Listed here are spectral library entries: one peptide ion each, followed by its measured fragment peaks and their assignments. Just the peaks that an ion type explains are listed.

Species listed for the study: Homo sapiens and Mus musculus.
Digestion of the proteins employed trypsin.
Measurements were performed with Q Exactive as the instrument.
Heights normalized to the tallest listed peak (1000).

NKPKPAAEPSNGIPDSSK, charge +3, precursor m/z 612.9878
Peak: 129.102, Intensity: 1000 (y1-H2O)
Peak: 533.256, Intensity: 689 (y5)
Peak: 501.248, Intensity: 277 (y10++)
Peak: 1001.493, Intensity: 210 (y10)
Peak: 226.119, Intensity: 207 (b2-NH3)
Peak: 836.464, Intensity: 203 (b8)
Peak: 594.325, Intensity: 199 (internal PKPAAE)
Peak: 226.154, Intensity: 161 (internal KP)
Peak: 817.406, Intensity: 139 (y8)
Peak: 904.433, Intensity: 128 (y9)
Peak: 703.359, Intensity: 125 (y7)
Peak: 321.176, Intensity: 107 (y3)
Peak: 685.334, Intensity: 107 (y14++)
Peak: 797.905, Intensity: 95 (y16++)
Peak: 147.113, Intensity: 92 (y1)
Peak: 243.146, Intensity: 86 (b2)
Peak: 172.071, Intensity: 78 (internal NG)
Peak: 240.134, Intensity: 76 (internal PAA)
Peak: 185.092, Intensity: 76 (internal PS)
Peak: 607.306, Intensity: 76 (precursor-NH3+++)
Peak: 369.175, Intensity: 74 (internal PAAE)
Peak: 1369.668, Intensity: 65 (y14)
Match confidence: 0.99

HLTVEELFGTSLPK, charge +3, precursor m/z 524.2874
Peak: 120.081, Intensity: 1000 (immonium F)
Peak: 244.165, Intensity: 379 (y2)
Peak: 709.351, Intensity: 376 (b6)
Peak: 602.351, Intensity: 311 (y6)
Peak: 749.417, Intensity: 242 (y7)
Peak: 129.102, Intensity: 202 (y1-H2O)
Peak: 110.071, Intensity: 194 (immonium H)
Peak: 251.150, Intensity: 150 (b2)
Peak: 147.113, Intensity: 133 (y1)
Peak: 580.309, Intensity: 121 (b5)
Peak: 822.433, Intensity: 105 (b7)
Peak: 451.265, Intensity: 85 (b4)
Peak: 584.340, Intensity: 76 (y6-H2O)
Peak: 226.154, Intensity: 66 (y2-H2O)
Match confidence: 0.99

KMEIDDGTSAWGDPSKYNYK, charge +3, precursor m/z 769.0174
Peak: 899.451, Intensity: 1000 (y7)
Peak: 159.091, Intensity: 941 (immonium W)
Peak: 450.234, Intensity: 514 (y7++)
Peak: 1071.510, Intensity: 498 (y9)
Peak: 1048.460, Intensity: 472 (b10)
Peak: 959.425, Intensity: 285 (b9-H2O)
Peak: 1257.590, Intensity: 244 (y10)
Peak: 763.347, Intensity: 188 (precursor-NH3+++)
Peak: 1014.475, Intensity: 185 (y8)
Peak: 629.298, Intensity: 170 (y10++)
Peak: 1023.451, Intensity: 160 (y18++)
Peak: 958.937, Intensity: 155 (y17++)
Peak: 1406.595, Intensity: 153 (b13)
Peak: 1088.973, Intensity: 147 (y19++)
Peak: 587.283, Intensity: 144 (y4)
Peak: 310.175, Intensity: 125 (y2)
Peak: 977.421, Intensity: 120 (b9)
Peak: 890.389, Intensity: 113 (b8)
Peak: 1053.510, Intensity: 113 (y9-H2O)
Peak: 882.435, Intensity: 109 (y7-NH3)
Peak: 617.294, Intensity: 106 (b5)
Match confidence: 0.99